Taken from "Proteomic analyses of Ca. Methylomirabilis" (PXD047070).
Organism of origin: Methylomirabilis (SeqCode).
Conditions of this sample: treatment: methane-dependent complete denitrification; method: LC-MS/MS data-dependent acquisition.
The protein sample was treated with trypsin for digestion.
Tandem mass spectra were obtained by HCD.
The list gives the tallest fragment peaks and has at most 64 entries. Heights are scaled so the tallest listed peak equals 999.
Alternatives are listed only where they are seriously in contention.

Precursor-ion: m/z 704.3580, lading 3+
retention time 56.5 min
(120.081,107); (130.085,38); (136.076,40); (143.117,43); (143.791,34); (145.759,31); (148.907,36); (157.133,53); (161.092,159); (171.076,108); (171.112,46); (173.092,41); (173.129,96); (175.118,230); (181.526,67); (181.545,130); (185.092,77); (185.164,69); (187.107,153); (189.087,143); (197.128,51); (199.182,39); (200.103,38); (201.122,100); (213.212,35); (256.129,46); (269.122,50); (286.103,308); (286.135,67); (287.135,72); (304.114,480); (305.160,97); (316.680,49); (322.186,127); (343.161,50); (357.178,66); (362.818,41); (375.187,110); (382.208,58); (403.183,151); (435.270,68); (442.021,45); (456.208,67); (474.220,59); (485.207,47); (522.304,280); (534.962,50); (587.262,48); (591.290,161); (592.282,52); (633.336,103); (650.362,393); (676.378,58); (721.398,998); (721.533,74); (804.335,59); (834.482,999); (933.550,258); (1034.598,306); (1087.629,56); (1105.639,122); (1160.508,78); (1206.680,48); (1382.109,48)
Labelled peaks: y1 +R 175.118; y2 +F 322.186; y3 +I 435.270; y4 +S 522.304; y5 +Q 650.362; y6 +A 721.398; y7 +L 834.482; y8 +V 933.550; y9 +T 1034.598; y10 +A 1105.639; y11 +T 1206.680; b2 +TS 189.087; b3 +D 304.114; b4 +V 403.183; b5 +A 474.220; b9 804.335; y2-17 305.160; y5-17 633.336; y5-18^2 316.680; y10-18 1087.629; b2-18 171.076; b3-18 286.103; b5-18 456.208; b13-18 1160.508; a2 161.092; a4 375.187; internal VA-28 143.117; internal VA 171.112; internal TA 173.092; internal TV-28 173.129; internal AQ 200.103; internal TV 201.122; internal AQS-18 269.122; internal AQS 287.135; internal DVAG 343.161; F immonium 120.081
Ranked matches:
- TSDVAGDGTTTATVLAQSIFR (prob. 99%)
Precursor error: -1.0 ppm
From protein: Chaperonin GroEL (groEL, A0A564ZLJ9)
Location: 81-101
Precursor neutral mass: 2110.052 Da
Order not fixed by the main ion series: T1-S2, G6-T9